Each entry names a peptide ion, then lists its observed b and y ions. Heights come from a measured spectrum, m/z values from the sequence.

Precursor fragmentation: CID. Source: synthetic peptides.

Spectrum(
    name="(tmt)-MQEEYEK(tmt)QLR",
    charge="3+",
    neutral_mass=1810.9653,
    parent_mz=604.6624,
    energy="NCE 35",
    peaks=[(175.119, 7, "y1"), (288.203, 2, "y2"), (361.211, 16, "b1"), (387.263, 51, "y4++"), (416.262, 4, "y3"), (451.785, 4, "y5++"), (489.269, 16, "b2"), (533.316, 100, "y6++"), (597.838, 22, "y7++"), (618.312, 33, "b3"), (662.359, 11, "y8++"), (698.863, 51, "b7++"), (726.388, 29, "y9++"), (747.354, 56, "b4"), (762.892, 96, "b8++"), (773.519, 4, "y4"), (819.434, 67, "b9++"), (910.418, 9, "b5"), (1039.460, 18, "b6"), (1065.625, 2, "y6")]
)

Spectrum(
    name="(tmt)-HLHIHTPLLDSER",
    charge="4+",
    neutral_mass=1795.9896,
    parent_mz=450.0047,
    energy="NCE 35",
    peaks=[(175.119, 3, "y1"), (253.614, 3, "y4++"), (304.162, 3, "y2"), (309.190, 5, "b3++"), (310.156, 11, "y5++"), (323.526, 6, "b6+++"), (355.877, 3, "b7+++"), (367.229, 3, "b1"), (391.194, 21, "y3"), (393.571, 49, "b8+++"), (415.224, 19, "y7++"), (431.266, 22, "b9+++"), (434.261, 14, "b5++"), (439.902, 4, "y11+++"), (465.748, 4, "y8++"), (469.608, 26, "b10+++"), (477.597, 3, "y12+++"), (480.313, 2, "b2"), (484.785, 18, "b6++"), (498.619, 3, "b11+++"), (506.221, 65, "y4"), (533.311, 3, "b7++"), (534.278, 1, "y9++"), (541.633, 1, "b12+++"), (589.853, 100, "b8++"), (590.820, 19, "y10++"), (617.372, 1, "b3"), (619.305, 29, "y5"), (646.395, 10, "b9++"), (659.349, 1, "y11++"), (703.909, 2, "b10++"), (730.456, 1, "b4"), (732.389, 2, "y6"), (829.441, 2, "y7")]
)

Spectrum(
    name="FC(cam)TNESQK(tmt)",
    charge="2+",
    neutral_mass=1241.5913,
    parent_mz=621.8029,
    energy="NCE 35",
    peaks=[(308.106, 29, "b2"), (360.708, 2, "y4++"), (376.276, 65, "y1"), (409.154, 8, "b3"), (468.253, 7, "y6++"), (504.334, 44, "y2"), (523.197, 11, "b4"), (548.269, 14, "y7++"), (591.366, 100, "y3"), (652.240, 41, "b5"), (720.409, 27, "y4"), (739.272, 9, "b6"), (834.452, 36, "y5"), (867.330, 18, "b7"), (935.500, 82, "y6"), (1095.530, 2, "y7")]
)

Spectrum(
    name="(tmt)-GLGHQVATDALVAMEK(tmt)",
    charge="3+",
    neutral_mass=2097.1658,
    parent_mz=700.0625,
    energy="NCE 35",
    peaks=[(361.711, 2, "b5++"), (376.276, 17, "y1"), (411.245, 3, "b6++"), (446.764, 4, "b7++"), (497.288, 2, "b8++"), (505.318, 28, "y2"), (554.801, 14, "b9++"), (590.320, 38, "b10++"), (594.356, 1, "b4"), (636.359, 33, "y3"), (639.352, 1, "y10++"), (646.862, 100, "b11++"), (688.886, 3, "y11++"), (707.396, 29, "y4"), (722.415, 2, "b5"), (731.914, 87, "b13++"), (797.435, 19, "b14++"), (806.464, 17, "y5"), (821.483, 2, "b6"), (861.956, 39, "b15++"), (892.520, 1, "b7"), (919.548, 3, "y6"), (990.586, 1, "y7"), (1105.612, 1, "y8")]
)

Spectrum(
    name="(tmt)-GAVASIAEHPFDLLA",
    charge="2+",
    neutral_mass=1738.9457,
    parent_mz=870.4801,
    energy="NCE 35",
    peaks=[(358.229, 1, "b2"), (457.297, 2, "b3"), (528.334, 2, "b4"), (533.298, 5, "b9++"), (581.825, 3, "b10++"), (606.817, 1, "y11++"), (615.366, 2, "b5"), (642.335, 1, "y12++"), (655.359, 13, "b11++"), (675.371, 11, "y6"), (691.869, 2, "y13++"), (712.872, 64, "b12++"), (727.388, 3, "y14++"), (728.450, 14, "b6"), (769.414, 90, "b13++"), (799.488, 20, "b7"), (812.430, 12, "y7"), (825.956, 100, "b14++"), (928.530, 20, "b8"), (941.473, 3, "y8"), (1012.510, 6, "y9"), (1065.589, 28, "b9"), (1125.594, 1, "y10"), (1212.626, 2, "y11"), (1283.663, 1, "y12"), (1309.710, 1, "b11")]
)

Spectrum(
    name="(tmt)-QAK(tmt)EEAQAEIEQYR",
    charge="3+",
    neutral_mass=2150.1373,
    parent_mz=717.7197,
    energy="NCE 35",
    peaks=[(338.182, 5, "y2"), (358.229, 16, "b1"), (393.766, 9, "b3++"), (429.266, 5, "b2"), (458.287, 35, "b4++"), (466.241, 36, "y3"), (522.808, 84, "b5++"), (558.327, 36, "b6++"), (595.283, 60, "y4"), (618.796, 1, "y10++"), (622.356, 100, "b7++"), (657.875, 50, "b8++"), (683.318, 2, "y11++"), (708.367, 49, "y5"), (722.396, 36, "b9++"), (778.938, 43, "b10++"), (786.524, 2, "b3"), (837.410, 22, "y6"), (843.459, 83, "b11++"), (861.947, 17, "y12++"), (897.465, 46, "y13++"), (907.488, 47, "b12++"), (908.447, 47, "y7"), (915.566, 4, "b4"), (989.020, 46, "b13++"), (1036.506, 16, "y8"), (1044.609, 5, "b5"), (1107.543, 37, "y9"), (1115.646, 5, "b6"), (1236.585, 14, "y10"), (1243.705, 2, "b7"), (1314.742, 1, "b8"), (1365.628, 5, "y11"), (1443.784, 1, "b9")]
)

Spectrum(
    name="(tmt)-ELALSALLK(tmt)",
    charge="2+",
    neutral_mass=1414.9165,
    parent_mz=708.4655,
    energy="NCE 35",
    peaks=[(359.213, 38, "b1"), (376.276, 62, "y1"), (472.297, 47, "b2"), (472.821, 5, "y7++"), (489.360, 53, "y2"), (529.363, 2, "y8++"), (543.334, 100, "b3"), (602.444, 53, "y3"), (656.418, 66, "b4"), (673.481, 62, "y4"), (743.450, 57, "b5"), (760.513, 90, "y5"), (814.487, 52, "b6"), (873.597, 75, "y6"), (927.571, 50, "b7"), (944.634, 49, "y7"), (1040.655, 42, "b8"), (1057.718, 42, "y8")]
)